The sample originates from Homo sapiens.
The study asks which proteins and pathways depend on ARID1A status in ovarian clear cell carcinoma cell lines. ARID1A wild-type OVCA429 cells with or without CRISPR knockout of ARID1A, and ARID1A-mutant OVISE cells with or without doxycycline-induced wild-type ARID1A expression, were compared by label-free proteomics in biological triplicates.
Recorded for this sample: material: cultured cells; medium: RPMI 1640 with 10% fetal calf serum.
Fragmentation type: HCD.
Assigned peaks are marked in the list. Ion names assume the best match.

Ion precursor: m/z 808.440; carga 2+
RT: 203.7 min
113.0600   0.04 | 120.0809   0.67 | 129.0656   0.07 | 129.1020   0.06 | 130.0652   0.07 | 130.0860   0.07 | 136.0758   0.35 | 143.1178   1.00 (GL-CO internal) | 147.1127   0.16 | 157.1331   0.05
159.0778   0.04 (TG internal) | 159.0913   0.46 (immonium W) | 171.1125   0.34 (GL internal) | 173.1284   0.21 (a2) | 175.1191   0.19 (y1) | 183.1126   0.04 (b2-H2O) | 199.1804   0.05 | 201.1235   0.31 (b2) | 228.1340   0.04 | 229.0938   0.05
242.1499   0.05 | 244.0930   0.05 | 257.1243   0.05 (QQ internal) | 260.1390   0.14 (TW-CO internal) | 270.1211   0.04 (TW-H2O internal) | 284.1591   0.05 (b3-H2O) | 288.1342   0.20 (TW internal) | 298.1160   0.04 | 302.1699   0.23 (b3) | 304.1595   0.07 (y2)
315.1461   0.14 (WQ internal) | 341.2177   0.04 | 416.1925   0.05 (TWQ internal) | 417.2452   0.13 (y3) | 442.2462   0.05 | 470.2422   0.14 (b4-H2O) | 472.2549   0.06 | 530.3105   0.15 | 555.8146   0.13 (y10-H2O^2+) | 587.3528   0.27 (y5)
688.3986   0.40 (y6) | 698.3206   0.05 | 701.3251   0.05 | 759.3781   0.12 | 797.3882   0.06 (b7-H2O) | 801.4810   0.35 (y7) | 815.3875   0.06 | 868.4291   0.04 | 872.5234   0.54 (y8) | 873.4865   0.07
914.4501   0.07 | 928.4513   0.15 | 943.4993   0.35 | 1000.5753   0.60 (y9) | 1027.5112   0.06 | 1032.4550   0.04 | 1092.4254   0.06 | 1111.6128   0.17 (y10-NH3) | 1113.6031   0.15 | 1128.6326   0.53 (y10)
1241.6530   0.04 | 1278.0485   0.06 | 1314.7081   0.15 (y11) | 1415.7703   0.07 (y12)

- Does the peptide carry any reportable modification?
  Nope.

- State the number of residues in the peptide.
  A total of 14 residues.

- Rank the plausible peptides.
  SLTWQQALTGLLER (prob. 99%)

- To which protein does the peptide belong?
  5'-nucleotidase domain-containing protein 2 (NT5DC2, Q9H857), residues 397 to 410.